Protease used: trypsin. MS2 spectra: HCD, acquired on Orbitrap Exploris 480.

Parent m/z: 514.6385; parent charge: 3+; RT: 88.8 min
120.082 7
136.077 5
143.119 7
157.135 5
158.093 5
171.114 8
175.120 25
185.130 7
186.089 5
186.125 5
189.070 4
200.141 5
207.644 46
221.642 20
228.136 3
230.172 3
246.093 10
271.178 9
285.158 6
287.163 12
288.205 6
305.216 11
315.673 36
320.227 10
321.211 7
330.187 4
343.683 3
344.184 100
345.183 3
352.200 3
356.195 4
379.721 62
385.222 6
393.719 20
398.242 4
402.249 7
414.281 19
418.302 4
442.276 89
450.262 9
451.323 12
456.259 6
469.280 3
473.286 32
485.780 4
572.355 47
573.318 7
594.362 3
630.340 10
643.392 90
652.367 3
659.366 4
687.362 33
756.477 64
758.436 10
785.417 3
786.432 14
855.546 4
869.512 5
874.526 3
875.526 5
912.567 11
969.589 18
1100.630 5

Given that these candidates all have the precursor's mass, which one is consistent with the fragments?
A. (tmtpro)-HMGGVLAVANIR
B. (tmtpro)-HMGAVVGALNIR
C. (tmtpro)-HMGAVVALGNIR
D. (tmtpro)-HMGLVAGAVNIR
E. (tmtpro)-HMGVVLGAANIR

A, peptide (tmtpro)-HMGGVLAVANIR. Matched b and y ions: 23 for A, 14 for B, 16 for C, 14 for D and 13 for E.

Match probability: 0.99
Annotation:
  143.119 int(AV-CO)
  157.135 int(LA-CO)
  158.093 y1-NH3
  171.114 int(AV)
  175.120 y1
  185.130 int(LA)
  186.089 int(AN)
  189.070 int(MG)
  200.141 int(NI-CO)
  221.642 b1^2
  228.136 int(NI)
  246.093 int(MGG)
  271.178 y2-NH3
  285.158 int(VAN)
  287.163 b2^2
  288.205 y2
  305.216 tag ion
  315.673 b3^2
  344.184 b4^2
  356.195 int(AVAN)
  385.222 y3-NH3
  393.719 b5^2
  398.242 int(VANI)
  402.249 y3
  414.281 a1
  442.276 b1
  450.262 b6^2
  456.259 y4-NH3
  473.286 y4
  485.780 b7^2
  572.355 y5
  573.318 b2
  630.340 b3
  643.392 y6
  659.366 a4
  687.362 b4
  756.477 y7
  758.436 a5
  786.432 b5
  855.546 y8
  912.567 y9
  969.589 y10
  1100.630 y11